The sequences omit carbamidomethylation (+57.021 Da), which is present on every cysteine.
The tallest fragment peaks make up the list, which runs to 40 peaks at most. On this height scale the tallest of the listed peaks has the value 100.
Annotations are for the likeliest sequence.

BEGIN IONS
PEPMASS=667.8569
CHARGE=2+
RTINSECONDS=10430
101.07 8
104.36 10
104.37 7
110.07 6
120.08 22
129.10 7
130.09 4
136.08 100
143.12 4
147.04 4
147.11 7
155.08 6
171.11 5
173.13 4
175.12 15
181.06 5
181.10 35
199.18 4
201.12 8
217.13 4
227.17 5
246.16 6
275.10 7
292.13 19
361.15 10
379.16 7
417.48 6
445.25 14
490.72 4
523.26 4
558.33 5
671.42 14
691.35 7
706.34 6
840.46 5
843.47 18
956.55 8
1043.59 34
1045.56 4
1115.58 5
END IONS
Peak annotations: y1 (175.12), y2 (246.16), y4 (445.25), y5 (558.33), y6 (671.42), y8 (843.47), y9 (956.55), y10 (1043.59), b2 (292.13), b3 (379.16), b2-NH3 (275.10), b3-H2O (361.15), LG-CO internal (143.12), LG internal (171.11), SL-CO internal (173.13), LI-CO internal (199.18), SL internal (201.12), LI internal (227.17), imm Q (101.07), imm Y (136.08)
Putative peptide: YQSLGDLIAQAR (prob. 0.99)
Elemental formula: C58H95N17O19
Calculated mass: 1333.6990 Da
Error: +0.2 ppm
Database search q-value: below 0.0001

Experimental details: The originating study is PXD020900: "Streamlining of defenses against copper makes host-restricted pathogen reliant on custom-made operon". Sampled organism(s): Bordetella bronchiseptica. Sample details: material: cells; medium: Stainer-Scholte medium. enzyme=trypsin. Mass spectrometer: Q Exactive.